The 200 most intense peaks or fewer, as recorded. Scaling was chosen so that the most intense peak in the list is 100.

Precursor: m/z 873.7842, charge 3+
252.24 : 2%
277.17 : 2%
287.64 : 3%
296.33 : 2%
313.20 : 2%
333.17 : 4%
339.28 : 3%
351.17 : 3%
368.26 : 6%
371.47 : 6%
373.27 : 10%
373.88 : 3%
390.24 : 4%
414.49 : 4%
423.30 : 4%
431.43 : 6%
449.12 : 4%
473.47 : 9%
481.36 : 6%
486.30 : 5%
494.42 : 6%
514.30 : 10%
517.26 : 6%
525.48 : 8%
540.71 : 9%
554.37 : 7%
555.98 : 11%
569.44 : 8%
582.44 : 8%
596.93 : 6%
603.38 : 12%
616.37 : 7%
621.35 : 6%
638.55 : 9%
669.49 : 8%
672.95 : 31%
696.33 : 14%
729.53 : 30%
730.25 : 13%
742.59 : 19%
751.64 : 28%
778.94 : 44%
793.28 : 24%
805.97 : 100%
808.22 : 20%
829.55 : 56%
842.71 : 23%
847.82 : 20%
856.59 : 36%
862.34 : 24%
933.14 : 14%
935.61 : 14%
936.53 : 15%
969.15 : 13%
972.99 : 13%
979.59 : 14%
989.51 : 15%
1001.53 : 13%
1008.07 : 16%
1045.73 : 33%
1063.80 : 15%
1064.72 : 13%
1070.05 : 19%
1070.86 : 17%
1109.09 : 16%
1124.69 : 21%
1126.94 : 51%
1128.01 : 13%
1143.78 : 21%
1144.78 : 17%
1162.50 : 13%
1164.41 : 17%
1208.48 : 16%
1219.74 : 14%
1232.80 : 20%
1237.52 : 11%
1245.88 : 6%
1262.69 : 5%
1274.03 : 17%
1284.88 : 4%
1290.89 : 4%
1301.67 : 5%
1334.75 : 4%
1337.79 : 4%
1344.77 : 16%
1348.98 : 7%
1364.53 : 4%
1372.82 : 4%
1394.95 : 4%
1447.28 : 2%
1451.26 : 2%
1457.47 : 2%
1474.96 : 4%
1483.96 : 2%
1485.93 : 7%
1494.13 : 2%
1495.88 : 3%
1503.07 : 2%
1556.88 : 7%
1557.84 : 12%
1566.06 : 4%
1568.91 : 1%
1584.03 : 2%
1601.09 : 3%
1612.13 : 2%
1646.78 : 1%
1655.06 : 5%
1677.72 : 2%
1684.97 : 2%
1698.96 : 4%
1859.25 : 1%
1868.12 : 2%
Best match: [+26.0157]-MSQVFQEINQIIVKPLDEIYAD
Estimated probability: 80%
Other possibilities: none of these (20%)
Explained peaks:
- y3, 368.26
- b3, 373.27
- y4, 481.36
- y11 2+, 638.55
- b11 2+, 672.95
- b12 2+, 729.53
- b6-NH3, 730.25
- b13 2+, 778.94
- y8, 935.61
- b8, 989.51
- y17 2+, 1001.53
- b18 2+, 1070.05
- b19 2+, 1126.94
- y10, 1162.50
- b20 2+, 1208.48
- b11, 1344.77
- b13, 1556.88
- b14, 1684.97

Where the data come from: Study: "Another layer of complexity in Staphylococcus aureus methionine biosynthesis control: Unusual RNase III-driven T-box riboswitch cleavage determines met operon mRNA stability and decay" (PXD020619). The sample is from Staphylococcus aureus subsp. aureus str. Newman. The sample: strain: Newman; material: cells; medium: chemically defined medium without methionine; treatment: methionine addition after methionine deprivation; dose: 10 mM methionine. Cleavage enzyme: trypsin. The fragment scans are low resolution (about ±0.5 m/z).